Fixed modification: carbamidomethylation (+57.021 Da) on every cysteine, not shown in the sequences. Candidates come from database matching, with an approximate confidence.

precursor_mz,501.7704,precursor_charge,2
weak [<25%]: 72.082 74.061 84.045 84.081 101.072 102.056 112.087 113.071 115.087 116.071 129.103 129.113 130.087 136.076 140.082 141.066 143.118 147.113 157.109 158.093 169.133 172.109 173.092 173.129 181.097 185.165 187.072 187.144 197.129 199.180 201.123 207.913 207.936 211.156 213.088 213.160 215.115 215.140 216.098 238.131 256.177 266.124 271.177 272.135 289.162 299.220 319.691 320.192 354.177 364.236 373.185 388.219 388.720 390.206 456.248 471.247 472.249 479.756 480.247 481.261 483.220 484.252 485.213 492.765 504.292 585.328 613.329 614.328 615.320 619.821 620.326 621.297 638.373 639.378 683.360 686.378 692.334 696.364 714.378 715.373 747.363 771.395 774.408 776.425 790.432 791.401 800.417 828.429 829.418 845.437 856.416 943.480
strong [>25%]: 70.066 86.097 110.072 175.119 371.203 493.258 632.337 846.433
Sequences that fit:
1. RVDELTGGR 99%
Calculated mass: 1001.5254 Da; Intensity explained: 53%; Residues whose order the peaks leave open: E4-L5
Ion assignments: precursor-NH3++ = 493.258; y1 = 175.119; b3 = 371.203; y6 = 632.337; immonium L/I = 86.097; y8 = 846.433; y1-NH3 = 158.093; immonium R-NH3 = 112.087; immonium V = 72.082; internal LT-CO = 187.144; y7 = 747.363; y3-NH3 = 272.135; y1-H2O = 157.109; immonium T = 74.061; b6 = 714.378; b8 = 828.429; y6-H2O = 614.328; b5 = 613.329; precursor-H2O++ = 492.765; b7 = 771.395; y2-NH3 = 215.115; internal LT = 215.140; immonium E-H2O = 84.045; internal LT-H2O = 197.129; y4-NH3 = 373.185; b3-NH3 = 354.177; a1 = 129.113; b4-NH3 = 483.220; internal TGG = 216.098; immonium E = 102.056; b2 = 256.177; y4 = 390.206; y3 = 289.162; b6-H2O = 696.364

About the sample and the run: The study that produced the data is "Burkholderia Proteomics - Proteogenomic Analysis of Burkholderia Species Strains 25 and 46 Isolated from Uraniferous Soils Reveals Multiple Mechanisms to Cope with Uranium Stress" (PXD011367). Derived from Burkholderia sp. H5.7(2011). Sample details: strain: SRS-46; genome: SAMN08567954; material: cells; treatment: untreated (no uranium); dose: 0 µM uranium; time: 1 day; medium: 4 M medium with 0.04% yeast extract. Proteolysis: trypsin. Spectrometer: Q Exactive.